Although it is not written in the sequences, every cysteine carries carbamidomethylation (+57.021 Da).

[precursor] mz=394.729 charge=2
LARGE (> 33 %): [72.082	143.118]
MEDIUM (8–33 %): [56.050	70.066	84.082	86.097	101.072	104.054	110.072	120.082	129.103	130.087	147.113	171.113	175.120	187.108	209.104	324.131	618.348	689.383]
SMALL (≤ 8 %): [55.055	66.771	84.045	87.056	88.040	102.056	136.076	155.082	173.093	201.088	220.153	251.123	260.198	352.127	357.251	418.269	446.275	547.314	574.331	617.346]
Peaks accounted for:
- y(1), 147.11
- y(2), 260.20
- y(4), 418.27
- y(5), 547.31
- y(6), 618.35
- y(7), 689.38
- b(2), 171.11
- y(1)-H2O, 129.10
- y(1)-NH3, 130.09
- a(2), 143.12
- internal AE-CO, 173.09
- internal AE, 201.09
- imm. V, 72.08
- imm. E-H2O, 84.05
- imm. K-NH3, 84.08
- imm. L/I, 86.10
- imm. E, 102.06
Candidate peptides:
1. VAAEGTLK: almost certain, 99%
PTMs: none
Elemental formula: C34H61N9O12
Calculated monoisotopic mass: 787.4440 Da
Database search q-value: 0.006
Protein match: Alanine dehydrogenase (SRIMR7_40020, A0ABY3ZE18)
Species: Streptomyces rimosus

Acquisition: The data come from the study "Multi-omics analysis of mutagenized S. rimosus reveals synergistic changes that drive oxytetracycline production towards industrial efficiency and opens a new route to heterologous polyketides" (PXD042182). The sample derives from Streptomyces rimosus subsp. rimosus. Sample details: material: cells. Proteolysis: trypsin. Instrument | Q Exactive HF. Fragment peaks have been charge-reduced to 1+ wherever their charge could be determined.